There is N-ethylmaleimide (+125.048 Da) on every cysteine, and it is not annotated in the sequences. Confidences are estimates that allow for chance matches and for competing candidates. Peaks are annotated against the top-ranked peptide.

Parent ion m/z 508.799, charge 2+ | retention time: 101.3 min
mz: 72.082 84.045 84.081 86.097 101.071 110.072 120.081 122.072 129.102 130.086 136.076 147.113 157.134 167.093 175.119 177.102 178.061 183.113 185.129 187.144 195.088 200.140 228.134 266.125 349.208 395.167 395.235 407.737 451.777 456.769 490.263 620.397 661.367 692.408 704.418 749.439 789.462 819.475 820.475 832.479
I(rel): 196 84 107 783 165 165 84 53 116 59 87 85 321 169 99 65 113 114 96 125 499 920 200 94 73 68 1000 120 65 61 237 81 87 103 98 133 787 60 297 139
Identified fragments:
| m/z | ion |
|---|---|
| 147.113 | y1 |
| 692.408 | y5 |
| 789.462 | y6 |
| 395.235 | y6^2+ |
| 451.777 | y7^2+ |
| 228.134 | b2 |
| 129.102 | y1-H2O |
| 130.086 | y1-NH3 |
| 200.140 | a2 |
| 84.045 | immonium E-H2O |
| 84.081 | immonium K-NH3 |
| 86.097 | immonium L/I |
| 120.081 | immonium F |
Likeliest peptide: NLPFEIRK
ID confidence: highly likely
Close rivals: -
Molecular formula: C47H77N13O12
Cleavages seen: 4 of 7
From protein: Aspartyl-tRNA synthetase, mitochondrial, isoform D (AspRS-m, M9PDL2)

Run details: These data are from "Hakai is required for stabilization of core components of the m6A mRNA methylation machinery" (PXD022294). Material from Drosophila melanogaster was analysed. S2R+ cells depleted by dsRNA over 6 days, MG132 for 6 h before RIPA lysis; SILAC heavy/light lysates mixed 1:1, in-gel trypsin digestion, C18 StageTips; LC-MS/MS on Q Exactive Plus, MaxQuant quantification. Recorded for this sample: strain: S2R+; material: cells; genotype: control knockdown (lacZ dsRNA). The digesting enzyme was trypsin. Peptides were fragmented with HCD and the spectra were recorded on Q Exactive Plus.